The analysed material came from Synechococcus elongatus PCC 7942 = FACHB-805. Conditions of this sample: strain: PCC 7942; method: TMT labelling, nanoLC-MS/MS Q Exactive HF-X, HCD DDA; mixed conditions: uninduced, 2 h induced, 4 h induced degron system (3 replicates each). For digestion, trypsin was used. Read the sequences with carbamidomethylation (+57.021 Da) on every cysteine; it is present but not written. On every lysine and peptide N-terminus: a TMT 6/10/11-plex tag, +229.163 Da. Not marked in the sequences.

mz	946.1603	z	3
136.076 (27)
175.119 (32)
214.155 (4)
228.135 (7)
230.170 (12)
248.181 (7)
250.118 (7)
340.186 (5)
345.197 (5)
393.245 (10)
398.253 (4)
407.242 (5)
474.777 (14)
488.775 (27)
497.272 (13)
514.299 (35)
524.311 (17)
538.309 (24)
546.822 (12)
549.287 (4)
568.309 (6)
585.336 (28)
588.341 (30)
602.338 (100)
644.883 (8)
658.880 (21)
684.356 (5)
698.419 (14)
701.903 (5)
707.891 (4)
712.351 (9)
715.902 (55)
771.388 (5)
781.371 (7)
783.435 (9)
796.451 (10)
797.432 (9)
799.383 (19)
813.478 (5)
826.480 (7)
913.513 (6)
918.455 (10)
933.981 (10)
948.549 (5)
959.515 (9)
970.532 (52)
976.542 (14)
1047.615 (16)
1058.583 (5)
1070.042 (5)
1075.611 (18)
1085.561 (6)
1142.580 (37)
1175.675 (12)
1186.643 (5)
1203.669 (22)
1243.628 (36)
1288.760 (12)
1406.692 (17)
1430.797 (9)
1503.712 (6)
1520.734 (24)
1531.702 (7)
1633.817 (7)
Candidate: QREGIYVQINYTGDGSQIAPLER (0.98)
PTMs: only the fixed ones | Monoisotopic mass: 2835.4718 Da | Explained intensity: 78% | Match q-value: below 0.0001 | Residues whose order the peaks leave open: Q1-I5, P20-E22
Assigned peaks:
m/z 136.076: immonium Y
m/z 175.119: y1
m/z 228.135: internal-VQ
m/z 230.170: whole tag
m/z 340.186: internal-PLE
m/z 407.242: b5 2+
m/z 488.775: b6 2+
m/z 497.272: y4-NH3
m/z 514.299: y4
m/z 538.309: b7 2+
m/z 568.309: y5-NH3
m/z 585.336: y5
m/z 602.338: b8 2+
m/z 658.880: b9 2+
m/z 698.419: y6
m/z 715.902: b10 2+
m/z 796.451: b5-NH3
m/z 797.432: b11 2+
m/z 813.478: b5
m/z 826.480: y7
m/z 913.513: y8
m/z 933.981: b14 2+
m/z 948.549: a6
m/z 959.515: b6-NH3
m/z 970.532: y9
m/z 976.542: b6
m/z 1047.615: a7
m/z 1058.583: b7-NH3
m/z 1070.042: b17 2+
m/z 1075.611: b7
m/z 1085.561: y10
m/z 1142.580: y11
m/z 1175.675: a8
m/z 1186.643: b8-NH3
m/z 1203.669: b8
m/z 1243.628: y12
m/z 1406.692: y13
m/z 1430.797: b10
m/z 1503.712: y14-NH3
m/z 1520.734: y14
m/z 1633.817: y15